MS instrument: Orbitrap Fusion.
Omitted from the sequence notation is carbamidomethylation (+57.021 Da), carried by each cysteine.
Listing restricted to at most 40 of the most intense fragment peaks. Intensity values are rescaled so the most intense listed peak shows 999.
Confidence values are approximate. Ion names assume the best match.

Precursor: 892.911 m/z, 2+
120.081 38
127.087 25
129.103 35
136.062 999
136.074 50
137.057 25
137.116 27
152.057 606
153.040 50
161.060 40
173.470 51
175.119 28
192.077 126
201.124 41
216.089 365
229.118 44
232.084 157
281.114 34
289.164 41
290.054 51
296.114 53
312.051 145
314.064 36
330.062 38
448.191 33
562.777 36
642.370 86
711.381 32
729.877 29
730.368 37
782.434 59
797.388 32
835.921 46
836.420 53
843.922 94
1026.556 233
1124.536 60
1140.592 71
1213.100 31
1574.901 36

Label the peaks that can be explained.
120.081 F immonium
175.119 y1
201.124 a2
229.118 b2
289.164 y2
448.191 internal EGNF
562.777 y9^2+
642.370 y5
711.381 y6-98
729.877 y13-98^2+
730.368 y13-98^2+ 13C
782.434 y7-98
843.922 p-98^2+
1026.556 y9-98
1124.536 y9
1140.592 y10-98

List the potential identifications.
VEGNFNPFAS[Phospho]PQKNR (prob. 99%)